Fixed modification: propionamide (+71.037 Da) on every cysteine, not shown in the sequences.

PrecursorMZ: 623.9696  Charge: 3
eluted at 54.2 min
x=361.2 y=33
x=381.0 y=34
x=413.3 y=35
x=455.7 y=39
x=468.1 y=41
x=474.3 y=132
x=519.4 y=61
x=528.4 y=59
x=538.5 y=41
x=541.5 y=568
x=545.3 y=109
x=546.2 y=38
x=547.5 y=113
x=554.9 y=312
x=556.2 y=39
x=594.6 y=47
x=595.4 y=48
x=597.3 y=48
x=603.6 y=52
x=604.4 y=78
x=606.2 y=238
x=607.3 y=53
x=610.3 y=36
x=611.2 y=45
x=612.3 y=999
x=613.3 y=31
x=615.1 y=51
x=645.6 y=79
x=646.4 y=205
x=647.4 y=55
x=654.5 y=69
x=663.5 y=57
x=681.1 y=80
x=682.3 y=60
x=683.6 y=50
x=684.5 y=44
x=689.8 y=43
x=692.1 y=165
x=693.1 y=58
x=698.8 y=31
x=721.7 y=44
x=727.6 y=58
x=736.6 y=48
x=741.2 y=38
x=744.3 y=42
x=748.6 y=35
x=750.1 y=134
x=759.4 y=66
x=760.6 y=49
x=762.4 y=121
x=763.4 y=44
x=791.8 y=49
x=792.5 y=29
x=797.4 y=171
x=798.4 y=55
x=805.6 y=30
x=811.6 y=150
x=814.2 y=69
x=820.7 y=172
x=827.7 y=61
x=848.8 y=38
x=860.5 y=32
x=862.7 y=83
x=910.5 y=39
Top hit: ETPASFEPTIDYCVVK [99%]
Modifications: only the fixed ones
Formula: C84H128N18O28S
Theoretical neutral mass: 1868.8866 Da
Precursor mass error: +0.2 ppm
Explained intensity: 19%
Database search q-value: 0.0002
Measured neutral mass: 1868.887 Da
Order taken from the database: E1-T2, P3-E7, P8-T9, D11-Y12, C13-K16
Fragment ions:
m/z 519.4: y4
m/z 554.9: y9++
m/z 762.4: b7
m/z 797.4: y6
m/z 798.4: y6 13C
m/z 811.6: y14-H2O++
m/z 820.7: y14++
m/z 862.7: b15++ or y15-NH3++
m/z 910.5: y7

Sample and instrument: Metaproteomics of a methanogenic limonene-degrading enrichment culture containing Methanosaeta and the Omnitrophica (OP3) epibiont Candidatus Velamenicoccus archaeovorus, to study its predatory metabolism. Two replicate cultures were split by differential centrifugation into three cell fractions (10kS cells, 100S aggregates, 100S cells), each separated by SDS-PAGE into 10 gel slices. Conditions of this sample: run type: fraction series; organism: Methanosaeta and Candidatus Velamenicoccus archaeovorus (enrichment culture); material: cells; medium: methanogenic medium with limonene as carbon source; extract: 10 000 S pellet (10kS cells); fraction: gel slice 02. Enzymatic digestion was performed using trypsin. Instrument used: LTQ Orbitrap Velos. Fragmentation used: CID. The fragment scans are low resolution (about ±0.5 m/z).